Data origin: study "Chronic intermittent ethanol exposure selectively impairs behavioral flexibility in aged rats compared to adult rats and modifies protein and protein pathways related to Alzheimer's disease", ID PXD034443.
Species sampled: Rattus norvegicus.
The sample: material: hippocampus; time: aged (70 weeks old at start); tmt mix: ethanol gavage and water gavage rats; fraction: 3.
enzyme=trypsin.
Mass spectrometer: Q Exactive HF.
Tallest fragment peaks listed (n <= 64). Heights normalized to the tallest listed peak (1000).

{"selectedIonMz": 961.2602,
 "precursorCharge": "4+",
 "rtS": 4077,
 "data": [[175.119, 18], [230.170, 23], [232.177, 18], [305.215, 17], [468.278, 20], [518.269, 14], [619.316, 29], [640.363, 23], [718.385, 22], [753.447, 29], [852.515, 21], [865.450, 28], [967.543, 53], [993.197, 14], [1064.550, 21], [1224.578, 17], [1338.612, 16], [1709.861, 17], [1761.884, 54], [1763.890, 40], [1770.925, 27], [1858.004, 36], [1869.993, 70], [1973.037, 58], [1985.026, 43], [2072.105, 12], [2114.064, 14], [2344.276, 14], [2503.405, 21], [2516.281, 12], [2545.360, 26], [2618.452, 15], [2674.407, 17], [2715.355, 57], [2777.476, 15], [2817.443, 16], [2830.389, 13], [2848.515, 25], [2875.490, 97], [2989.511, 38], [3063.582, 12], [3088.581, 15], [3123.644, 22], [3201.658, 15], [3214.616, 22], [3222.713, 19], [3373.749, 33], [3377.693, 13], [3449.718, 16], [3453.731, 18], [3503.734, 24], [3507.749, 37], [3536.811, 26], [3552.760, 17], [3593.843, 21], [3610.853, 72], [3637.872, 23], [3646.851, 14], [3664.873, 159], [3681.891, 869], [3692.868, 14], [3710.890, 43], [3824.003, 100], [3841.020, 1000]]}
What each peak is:
- 175.119: y1 +R
- 518.269: y5
- 619.316: y6 +T
- 718.385: y7 +V
- 865.450: y8 +F
- 1064.550: y10 +AQ
- 1224.578: y11 +C(cam)
- 1338.612: y12 +N
- 1770.925: y13 +K(tmtpro)
- 1869.993: y14 +V
- 1985.026: y15 +D
- 2114.064: y16 +E
- 2875.490: y20
- 468.278: b1 +(tmtpro)-Y
- 640.363: b3 +TA
- 753.447: b4 +L
- 852.515: b5 +V
- 967.543: b6 +D
- 1858.004: b11
- 1973.037: b12 +D
- 2072.105: b13 +V
- 2618.452: b15 +K(tmtpro)N
- 993.197: b18^3 +C(cam)AQ
- 305.215: intact tag
Interpretation: (tmtpro)-YTALVDAEEK(tmtpro)EDVK(tmtpro)NC(cam)AQFVTGSQAR
Certainty: 99%
Not ruled out: none
Calculated monoisotopic mass: 3841.0138 Da | Matched intensity: 19% | Species: Rattus norvegicus | Neutral mass: 3841.012 Da